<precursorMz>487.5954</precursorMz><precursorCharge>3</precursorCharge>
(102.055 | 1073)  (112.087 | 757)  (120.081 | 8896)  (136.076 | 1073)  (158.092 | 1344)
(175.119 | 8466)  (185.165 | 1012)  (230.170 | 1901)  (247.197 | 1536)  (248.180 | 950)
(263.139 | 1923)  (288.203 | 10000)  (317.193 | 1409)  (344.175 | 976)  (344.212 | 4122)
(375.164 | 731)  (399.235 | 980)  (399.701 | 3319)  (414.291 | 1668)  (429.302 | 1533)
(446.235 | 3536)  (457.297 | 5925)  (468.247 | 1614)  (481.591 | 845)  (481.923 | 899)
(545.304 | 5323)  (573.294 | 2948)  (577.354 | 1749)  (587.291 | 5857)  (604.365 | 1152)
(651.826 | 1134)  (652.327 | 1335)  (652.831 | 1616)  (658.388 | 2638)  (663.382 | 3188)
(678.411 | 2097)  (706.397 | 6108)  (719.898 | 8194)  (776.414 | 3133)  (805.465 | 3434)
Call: (tmt)-NIFGDFVEIR with a sodium ion in place of a proton (+21.982 Da) (unlocalised)
Certainty: good, 90%
Next best: none
Taxon: Oceanidesulfovibrio marinus
Observed mass: 1459.764 Da
Matched peaks:
mz,ion
175.119,y1
288.203,y2
663.382,y5
344.212,b1
457.297,b2
604.365,b3
158.092,y1-NH3
399.235,y3-H2O
429.302,a2
481.591,p-H2O^3
481.923,p-NH3^3
102.055,imm. E
112.087,imm. R-NH3
120.081,imm. F
230.170,intact tag

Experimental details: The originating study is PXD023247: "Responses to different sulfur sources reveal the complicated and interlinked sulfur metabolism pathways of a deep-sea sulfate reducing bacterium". Biological source: Oceanidesulfovibrio marinus. Recorded for this sample: run type: fraction series; strain: CS1; material: cells. Enzyme: trypsin. Mass spectrometer Q Exactive Plus, fragmentation HCD.